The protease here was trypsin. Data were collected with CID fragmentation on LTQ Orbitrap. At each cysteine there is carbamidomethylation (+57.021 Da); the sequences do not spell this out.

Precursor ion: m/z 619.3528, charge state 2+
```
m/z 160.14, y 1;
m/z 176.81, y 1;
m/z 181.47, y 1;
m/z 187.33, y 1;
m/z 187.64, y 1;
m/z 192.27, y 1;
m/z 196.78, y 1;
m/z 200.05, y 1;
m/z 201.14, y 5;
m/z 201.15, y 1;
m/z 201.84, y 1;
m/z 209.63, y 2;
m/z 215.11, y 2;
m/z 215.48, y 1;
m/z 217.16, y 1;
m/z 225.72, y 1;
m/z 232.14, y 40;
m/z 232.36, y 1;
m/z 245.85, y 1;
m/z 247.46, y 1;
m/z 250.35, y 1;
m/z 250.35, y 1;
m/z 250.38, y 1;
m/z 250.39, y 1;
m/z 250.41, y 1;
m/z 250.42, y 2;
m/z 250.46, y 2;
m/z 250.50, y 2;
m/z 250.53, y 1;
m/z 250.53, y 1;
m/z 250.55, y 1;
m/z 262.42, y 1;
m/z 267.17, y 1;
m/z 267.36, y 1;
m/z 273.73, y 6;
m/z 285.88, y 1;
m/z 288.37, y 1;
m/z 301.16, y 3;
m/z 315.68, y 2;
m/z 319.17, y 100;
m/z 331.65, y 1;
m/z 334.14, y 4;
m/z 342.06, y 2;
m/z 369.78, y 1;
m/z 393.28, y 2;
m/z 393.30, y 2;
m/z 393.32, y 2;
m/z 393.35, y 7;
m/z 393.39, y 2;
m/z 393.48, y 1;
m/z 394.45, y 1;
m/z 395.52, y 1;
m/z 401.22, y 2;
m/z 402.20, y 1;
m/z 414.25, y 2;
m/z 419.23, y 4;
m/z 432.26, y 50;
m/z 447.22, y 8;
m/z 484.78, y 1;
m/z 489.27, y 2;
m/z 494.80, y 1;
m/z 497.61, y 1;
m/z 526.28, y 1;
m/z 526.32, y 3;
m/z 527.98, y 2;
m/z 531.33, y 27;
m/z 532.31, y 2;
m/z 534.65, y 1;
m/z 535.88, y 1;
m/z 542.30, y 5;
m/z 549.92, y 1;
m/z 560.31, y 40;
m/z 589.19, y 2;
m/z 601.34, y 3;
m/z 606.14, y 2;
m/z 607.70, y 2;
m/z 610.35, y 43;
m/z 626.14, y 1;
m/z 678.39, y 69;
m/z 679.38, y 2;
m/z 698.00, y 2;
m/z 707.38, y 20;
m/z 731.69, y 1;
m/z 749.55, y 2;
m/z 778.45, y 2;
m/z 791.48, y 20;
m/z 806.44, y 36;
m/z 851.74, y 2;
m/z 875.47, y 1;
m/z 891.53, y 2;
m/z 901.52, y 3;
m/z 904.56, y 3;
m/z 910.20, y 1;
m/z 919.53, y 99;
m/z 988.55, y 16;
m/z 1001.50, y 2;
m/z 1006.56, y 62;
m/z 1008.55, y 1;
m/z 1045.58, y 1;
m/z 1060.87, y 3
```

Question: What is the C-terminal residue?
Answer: Arginine, written R.

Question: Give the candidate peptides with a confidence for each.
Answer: ADFLLFVLSGR
Certainty: confident, 99%

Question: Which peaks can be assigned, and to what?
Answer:
y2-NH3: 215.11
y2: 232.14
y3-H2O: 301.16
y3: 319.17
b3: 334.14
y4-H2O: 414.25
a4: 419.23
y4: 432.26
b4: 447.22
internal-DFLL: 489.27
y9++: 526.32
y5: 531.33
a5: 532.31
b5-H2O: 542.30
b5: 560.31
precursor-H2O++: 610.35
y6: 678.39
a6: 679.38
b6: 707.38
a7: 778.45
y7: 791.48
b7: 806.44
a8: 891.53
b8-H2O: 901.52
y8: 904.56
b8: 919.53
b9-H2O: 988.55
b9: 1006.56
b10-H2O: 1045.58